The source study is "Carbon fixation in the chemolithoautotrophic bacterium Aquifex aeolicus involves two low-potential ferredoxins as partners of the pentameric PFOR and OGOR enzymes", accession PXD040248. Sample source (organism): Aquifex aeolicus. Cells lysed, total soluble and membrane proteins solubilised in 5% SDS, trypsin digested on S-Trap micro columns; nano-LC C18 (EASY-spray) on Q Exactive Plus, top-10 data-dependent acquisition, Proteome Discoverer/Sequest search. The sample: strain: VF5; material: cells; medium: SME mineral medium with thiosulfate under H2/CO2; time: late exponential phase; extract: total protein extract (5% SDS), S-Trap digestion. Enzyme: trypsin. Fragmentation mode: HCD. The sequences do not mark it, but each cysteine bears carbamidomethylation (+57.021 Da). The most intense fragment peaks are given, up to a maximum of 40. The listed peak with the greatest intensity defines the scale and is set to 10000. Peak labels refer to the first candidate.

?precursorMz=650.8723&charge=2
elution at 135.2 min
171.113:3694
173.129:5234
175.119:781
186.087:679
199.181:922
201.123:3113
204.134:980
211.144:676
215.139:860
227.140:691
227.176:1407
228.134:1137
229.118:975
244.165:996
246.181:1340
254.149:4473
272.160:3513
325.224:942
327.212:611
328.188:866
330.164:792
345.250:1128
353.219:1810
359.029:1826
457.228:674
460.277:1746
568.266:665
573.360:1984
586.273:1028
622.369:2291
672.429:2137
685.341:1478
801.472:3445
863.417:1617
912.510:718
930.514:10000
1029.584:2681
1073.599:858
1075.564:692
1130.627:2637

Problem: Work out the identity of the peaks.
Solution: [(171.113, "b(2)+"), (173.129, "internal-TV-CO"), (201.123, "internal-TV"), (215.139, "internal-IT"), (229.118, "internal-VE"), (244.165, "a(3)+"), (246.181, "y(2)+"), (254.149, "b(3)-H2O+"), (272.160, "b(3)+"), (328.188, "internal-VLD"), (330.164, "internal-TVE"), (345.250, "y(3)+"), (353.219, "b(4)-H2O+"), (457.228, "internal-VEEV"), (460.277, "y(4)+"), (573.360, "y(5)+"), (672.429, "y(6)+"), (801.472, "y(7)+"), (912.510, "y(8)-H2O+"), (930.514, "y(8)+"), (1029.584, "y(9)+"), (1130.627, "y(10)+")]

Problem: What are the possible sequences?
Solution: GITVEEVLDVVK, probability 99%

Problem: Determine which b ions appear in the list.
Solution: b2 and b3.